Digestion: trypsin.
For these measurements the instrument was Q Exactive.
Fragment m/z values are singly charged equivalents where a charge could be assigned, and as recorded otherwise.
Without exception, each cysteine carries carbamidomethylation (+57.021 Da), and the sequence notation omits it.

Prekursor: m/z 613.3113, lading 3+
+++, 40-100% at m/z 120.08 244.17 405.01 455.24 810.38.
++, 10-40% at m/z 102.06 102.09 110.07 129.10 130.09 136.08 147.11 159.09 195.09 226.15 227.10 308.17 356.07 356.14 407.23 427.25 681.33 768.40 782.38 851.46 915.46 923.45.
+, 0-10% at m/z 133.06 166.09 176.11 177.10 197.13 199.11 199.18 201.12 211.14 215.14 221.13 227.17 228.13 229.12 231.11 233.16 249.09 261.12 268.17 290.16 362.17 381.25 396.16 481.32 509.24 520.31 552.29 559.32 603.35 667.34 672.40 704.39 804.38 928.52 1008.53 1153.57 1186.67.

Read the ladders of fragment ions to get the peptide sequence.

Given a precursor m/z of 613.3113 and a charge of 3+, the neutral mass equals 1836.912 Da.

y series, read from the C-terminus, starting from water plus a proton (19.018):
y1 147.11: +128.09 = K
y2 244.17: +97.06 = P
y3 407.23: +163.06 = Y
y4 520.31: +113.08 = L/I
y5 667.34: +147.03 = M(+15.99)
y6 768.40: +101.06 = T
y7 915.46: +147.06 = F
Between the last y ion and the whole peptide (MH+): 922.46 = a stretch that the mass alone does not identify

We read the b series from the N-terminus, starting from a proton (1.007):
b2 195.09: +194.08 = a gap that could be G + H
b3 308.17: +113.08 = L/I
b4 455.24: +147.07 = F
b5 552.29: +97.05 = P
b6 681.33: +129.04 = E
b7 810.38: +129.05 = E
b8 923.45: +113.07 = L/I

Putting the steps together: <194.08>LFPEELFTM[Oxidation]LYPK. This is not a full sequence. I and L are not distinguished.

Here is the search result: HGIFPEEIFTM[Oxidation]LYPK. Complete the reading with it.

194.08 Da is HG, whose residues add up to 194.080.
Calculated mass 1836.912 Da; observed 1836.912 Da.

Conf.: 0.99
Explained peaks:
imm. E	102.06
imm. H	110.07
imm. F	120.08
y1-H2O+	129.10
y1-NH3+	130.09
imm. Y	136.08
y1+	147.11
b2+	195.09
internal PE-CO	199.11
y2-H2O+	226.15
internal PE	227.10
y2+	244.17
internal TM[Oxidation]	249.09
internal M[Oxidation]L	261.12
b3-H2O+	290.16
b3+	308.17
internal PEE	356.14
internal TM[Oxidation]L	362.17
internal FTM[Oxidation]	396.16
y3+	407.23
a4+	427.25
b4+	455.24
internal IFTM[Oxidation]	509.24
y4+	520.31
b5+	552.29
y5-CH4SO+	603.35
y5+	667.34
b6+	681.33
y6-CH4SO+	704.39
y6+	768.40
a7+	782.38
b7+	810.38
y7-CH4SO+	851.46
y7+	915.46
b8+	923.45
b10-H2O+	1153.57